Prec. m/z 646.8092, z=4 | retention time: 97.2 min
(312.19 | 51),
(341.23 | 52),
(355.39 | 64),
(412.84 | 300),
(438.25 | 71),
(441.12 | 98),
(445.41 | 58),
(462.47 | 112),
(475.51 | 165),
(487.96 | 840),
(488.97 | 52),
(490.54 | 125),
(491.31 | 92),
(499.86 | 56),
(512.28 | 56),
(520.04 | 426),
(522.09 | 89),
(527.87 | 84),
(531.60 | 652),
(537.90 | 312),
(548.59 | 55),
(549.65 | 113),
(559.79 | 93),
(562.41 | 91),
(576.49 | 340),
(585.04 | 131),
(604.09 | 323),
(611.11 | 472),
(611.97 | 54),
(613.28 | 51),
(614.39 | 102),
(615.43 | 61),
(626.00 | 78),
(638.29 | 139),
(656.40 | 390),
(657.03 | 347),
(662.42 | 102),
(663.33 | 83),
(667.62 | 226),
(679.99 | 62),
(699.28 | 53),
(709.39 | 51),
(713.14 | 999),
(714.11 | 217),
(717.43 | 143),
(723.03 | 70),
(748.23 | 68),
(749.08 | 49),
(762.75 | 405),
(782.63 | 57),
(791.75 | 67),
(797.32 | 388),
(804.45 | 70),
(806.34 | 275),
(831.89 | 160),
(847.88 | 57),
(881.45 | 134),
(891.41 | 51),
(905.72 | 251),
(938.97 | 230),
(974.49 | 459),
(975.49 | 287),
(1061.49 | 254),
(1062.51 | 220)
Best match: [TMT6plex]-SASPHDVDLC[Carbamidomethyl]LVSPC[Carbamidomethyl]EFEHR, 99%
Mods: a TMT 6/10/11-plex tag on the N-terminus, carbamidomethylation on C10 and carbamidomethylation on C15
Elemental formula: C107[13C]4H171N30[15N]O36S2
Calculated mass: 2583.2049 Da
Precursor error: +1.1 ppm
Intensity explained: 52%
Bond coverage: 13 of 19
Protein match: Microtubule-associated protein 1S (MAP1S, Q66K74)
Location: 729-748
Fragment assignments: 312.19 -> y2; 355.39 -> b5²⁺; 412.84 -> b6²⁺; 441.12 -> y3; 462.47 -> b7²⁺; 475.51 -> b3; 487.96 -> y7²⁺; 520.04 -> b8²⁺; 531.60 -> y8²⁺; 576.49 -> b9²⁺; 656.40 -> b10²⁺; 709.39 -> b5; 713.14 -> b11²⁺; 717.43 -> y5; 762.75 -> b12²⁺; 806.34 -> b13²⁺ or b6-H2O; 974.49 -> y7; 975.49 -> y7 13C; 1061.49 -> y8

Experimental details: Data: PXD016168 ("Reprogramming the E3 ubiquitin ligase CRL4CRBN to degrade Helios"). The sample comes from Homo sapiens. The sample: run type: fraction series; strain: Jurkat; material: cells; health: T-cell acute lymphoblastic leukemia cell line; time: 4 hours; tmt channels: vehicle (DMSO) x3, ALV1 1 µM, ALV2 1 µM; fraction: 17. The proteins had been digested by trypsin. Data were collected with CID fragmentation on Orbitrap Fusion Lumos. Fragment masses are of low resolution, good to about 0.5 m/z.